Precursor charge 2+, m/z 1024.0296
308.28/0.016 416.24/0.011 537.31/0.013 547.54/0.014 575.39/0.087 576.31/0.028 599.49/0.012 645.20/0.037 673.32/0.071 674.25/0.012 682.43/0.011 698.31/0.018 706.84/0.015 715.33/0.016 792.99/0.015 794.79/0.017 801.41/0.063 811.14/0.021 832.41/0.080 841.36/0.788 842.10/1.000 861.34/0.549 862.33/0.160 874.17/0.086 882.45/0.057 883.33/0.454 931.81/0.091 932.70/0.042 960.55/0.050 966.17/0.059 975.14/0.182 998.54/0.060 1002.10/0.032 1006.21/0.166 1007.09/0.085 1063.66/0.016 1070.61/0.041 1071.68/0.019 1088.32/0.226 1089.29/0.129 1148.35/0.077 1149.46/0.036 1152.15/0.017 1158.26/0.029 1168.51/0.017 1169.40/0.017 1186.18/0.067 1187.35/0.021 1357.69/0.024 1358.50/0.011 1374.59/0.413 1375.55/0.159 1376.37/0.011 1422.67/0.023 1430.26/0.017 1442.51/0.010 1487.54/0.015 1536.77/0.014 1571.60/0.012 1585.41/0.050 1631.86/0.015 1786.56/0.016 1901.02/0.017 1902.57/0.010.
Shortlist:
1) AIT(+79.97)PPLPESTVPFSNGVLK: 98%
Modifications: phosphorylation on T3
Mass error: +0.4 ppm
Protein's organism: Homo sapiens
Neutral mass: 2046.045 Da
Stretches of unproven order: A1-I2, P4-L6, P7-E8, S9-T10, P12-K19
Marked peaks: 841.36: y16²⁺ | 861.34: y8 | 883.33: y17-H3PO4²⁺ | 1374.59: y13 | 1088.32: b11-H3PO4 | 975.14: parent-H3PO4²⁺ | 862.33: y8 iso1 | 1375.55: y13 iso1 | 1089.29: b11-H3PO4 iso1 | 931.81: y17²⁺ | 832.41: y16-H2O²⁺ | 1148.35: y11 | 673.32: b6 | 801.41: b8-H3PO4 | 960.55: y9 | 645.20: a6 | 1149.46: y11 iso1 | 1357.69: y13-NH3 | 674.25: b6 iso1 | 1358.50: y13-NH3 iso1

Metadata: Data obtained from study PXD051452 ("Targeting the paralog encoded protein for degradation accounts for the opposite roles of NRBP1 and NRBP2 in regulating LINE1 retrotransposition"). Species of origin: Homo sapiens. The digesting enzyme was trypsin. Fragment m/z values are accurate only to about 0.5.